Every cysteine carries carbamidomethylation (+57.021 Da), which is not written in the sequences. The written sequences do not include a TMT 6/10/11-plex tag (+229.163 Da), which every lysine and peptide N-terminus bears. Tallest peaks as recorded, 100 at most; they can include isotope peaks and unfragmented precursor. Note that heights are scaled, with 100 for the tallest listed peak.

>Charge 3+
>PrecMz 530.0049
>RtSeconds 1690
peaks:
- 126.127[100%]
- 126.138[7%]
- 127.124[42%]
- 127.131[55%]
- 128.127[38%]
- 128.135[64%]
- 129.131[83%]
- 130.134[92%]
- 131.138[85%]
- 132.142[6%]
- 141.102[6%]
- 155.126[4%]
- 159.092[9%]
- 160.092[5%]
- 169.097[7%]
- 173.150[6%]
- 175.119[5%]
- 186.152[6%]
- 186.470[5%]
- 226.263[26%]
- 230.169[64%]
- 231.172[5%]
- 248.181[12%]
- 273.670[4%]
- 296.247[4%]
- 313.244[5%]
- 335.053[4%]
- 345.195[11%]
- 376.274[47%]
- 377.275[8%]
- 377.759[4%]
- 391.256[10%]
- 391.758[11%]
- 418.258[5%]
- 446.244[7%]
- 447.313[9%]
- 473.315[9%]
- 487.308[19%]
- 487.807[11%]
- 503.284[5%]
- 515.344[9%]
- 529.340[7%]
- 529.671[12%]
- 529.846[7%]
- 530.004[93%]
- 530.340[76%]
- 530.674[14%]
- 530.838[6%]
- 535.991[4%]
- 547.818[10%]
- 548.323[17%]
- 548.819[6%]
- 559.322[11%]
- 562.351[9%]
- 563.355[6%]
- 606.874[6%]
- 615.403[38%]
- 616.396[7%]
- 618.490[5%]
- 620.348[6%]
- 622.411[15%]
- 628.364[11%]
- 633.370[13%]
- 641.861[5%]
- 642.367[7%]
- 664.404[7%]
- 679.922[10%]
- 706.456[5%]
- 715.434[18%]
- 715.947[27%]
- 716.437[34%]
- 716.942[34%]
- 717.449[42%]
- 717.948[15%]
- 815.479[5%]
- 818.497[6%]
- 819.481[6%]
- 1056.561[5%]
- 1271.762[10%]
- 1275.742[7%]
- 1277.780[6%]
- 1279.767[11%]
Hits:
1. DTLGKPAAK [98%]
PTMs: only the fixed ones; Calculated mass: 1586.9964 Da; Share of listed intensity explained: 66%; Cleavages seen: 6 of 8; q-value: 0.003; From protein: Protein O-glucosyltransferase 1 (POGLUT1, Q8NBL1); Species: Homo sapiens; Observed mass: 1586.993 Da
Ion assignments:
- 126.127: tag reporter
- 127.124: tag reporter
- 127.131: tag reporter
- 128.127: tag reporter
- 128.135: tag reporter
- 129.131: tag reporter
- 130.134: tag reporter
- 131.138: tag reporter
- 132.142: tag reporter M+1
- 230.169: whole tag
- 231.172: whole tag M+1
- 345.195: b1
- 376.274: y1
- 377.275: y1 M+1
- 446.244: b2
- 447.313: y2
- 487.308: b5++
- 487.807: b5++ M+1
- 515.344: y6++
- 530.004: parent+++
- 530.340: parent+++ M+1
- 530.674: parent+++ M+2
- 559.322: b3
- 562.351: b7-H2O++
- 606.874: b8++
- 615.403: y4
- 622.411: y8++

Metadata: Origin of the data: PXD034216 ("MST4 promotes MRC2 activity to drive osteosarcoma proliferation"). This sample is of Homo sapiens origin. Conditions of this sample: strain: SaOS-2; material: osteosarcoma cells; tmt mix: MST4 overexpression and empty vector control, three replicates each. The enzyme used for digestion was trypsin. The instrument was Orbitrap Fusion, and the fragmentation method was HCD.